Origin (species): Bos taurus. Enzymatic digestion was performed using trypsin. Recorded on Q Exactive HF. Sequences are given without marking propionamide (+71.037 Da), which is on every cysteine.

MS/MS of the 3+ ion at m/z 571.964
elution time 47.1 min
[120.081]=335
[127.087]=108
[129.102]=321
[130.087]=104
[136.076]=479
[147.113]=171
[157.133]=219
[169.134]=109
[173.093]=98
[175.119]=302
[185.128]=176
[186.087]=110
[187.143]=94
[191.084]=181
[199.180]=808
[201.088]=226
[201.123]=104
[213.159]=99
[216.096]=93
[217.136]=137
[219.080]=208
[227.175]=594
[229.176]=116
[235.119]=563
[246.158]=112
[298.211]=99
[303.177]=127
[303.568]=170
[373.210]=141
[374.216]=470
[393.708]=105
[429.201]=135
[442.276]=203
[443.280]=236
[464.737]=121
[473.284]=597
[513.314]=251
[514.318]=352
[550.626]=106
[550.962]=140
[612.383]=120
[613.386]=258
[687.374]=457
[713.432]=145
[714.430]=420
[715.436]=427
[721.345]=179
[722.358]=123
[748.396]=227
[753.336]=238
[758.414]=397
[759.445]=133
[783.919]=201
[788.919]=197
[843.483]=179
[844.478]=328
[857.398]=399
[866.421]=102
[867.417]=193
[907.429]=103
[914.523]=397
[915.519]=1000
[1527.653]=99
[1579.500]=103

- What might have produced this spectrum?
  M[Oxidation]AGVRPDNVADVVAGAR
Reliability: 99%

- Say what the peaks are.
    175.119 y1
  191.084 a2
  219.080 b2
  246.158 y2
  303.177 y3
  374.216 y4
  429.201 b8 2+
  473.284 y5
  550.626 parent-CH4SO 3+
  550.962 parent-CH4SO 3+ 13C
  687.374 y7
  748.396 y15 2+
  758.414 y8
  783.919 y16 2+
  857.398 b8

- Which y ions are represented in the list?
  y1, y2, y3, y4, y5, y7, y8, y15 and y16.

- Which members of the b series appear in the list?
  b2 and b8.

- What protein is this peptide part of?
  Kelch repeat and BTB domain containing 11 (KBTBD11, E1BF13), residues 209 to 225.